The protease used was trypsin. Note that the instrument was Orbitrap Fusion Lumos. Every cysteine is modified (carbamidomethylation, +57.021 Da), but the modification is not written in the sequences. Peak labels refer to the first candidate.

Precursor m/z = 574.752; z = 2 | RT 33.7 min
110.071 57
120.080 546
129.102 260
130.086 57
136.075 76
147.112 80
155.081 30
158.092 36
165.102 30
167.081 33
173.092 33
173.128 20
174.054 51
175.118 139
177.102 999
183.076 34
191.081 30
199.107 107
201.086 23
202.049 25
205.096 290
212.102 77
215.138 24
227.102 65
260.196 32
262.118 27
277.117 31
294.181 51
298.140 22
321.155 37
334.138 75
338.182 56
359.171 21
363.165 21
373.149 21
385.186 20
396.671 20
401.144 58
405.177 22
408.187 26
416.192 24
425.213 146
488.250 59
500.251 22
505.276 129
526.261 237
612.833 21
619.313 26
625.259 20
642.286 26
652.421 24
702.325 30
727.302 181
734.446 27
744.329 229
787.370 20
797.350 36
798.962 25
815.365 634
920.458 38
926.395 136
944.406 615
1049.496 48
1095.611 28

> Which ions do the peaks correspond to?
175.118 -> y1; 338.182 -> y2; 425.213 -> y3; 526.261 -> y4; 744.329 -> y5; 815.365 -> y6; 408.187 -> y6^2+; 944.406 -> y7; 205.096 -> b2; 334.138 -> b3; 405.177 -> b4; 158.092 -> y1-17; 321.155 -> y2-17; 727.302 -> y5-17; 797.350 -> y6-18; 926.395 -> y7-18; 177.102 -> a2; 173.092 -> int. EA-28; 183.076 -> int. EA-18; 201.086 -> int. EA; 277.117 -> int. FE; 120.080 -> Imm-F; 136.075 -> Imm-Y

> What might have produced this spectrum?
GFEAW(diox)TSYR, probability 90%

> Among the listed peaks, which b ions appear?
b2, b3 and b4.

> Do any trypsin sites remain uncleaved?
None present.

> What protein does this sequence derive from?
RagB/SusD domain protein (Fjoh_0404, A5FMX2), residues 421 to 429.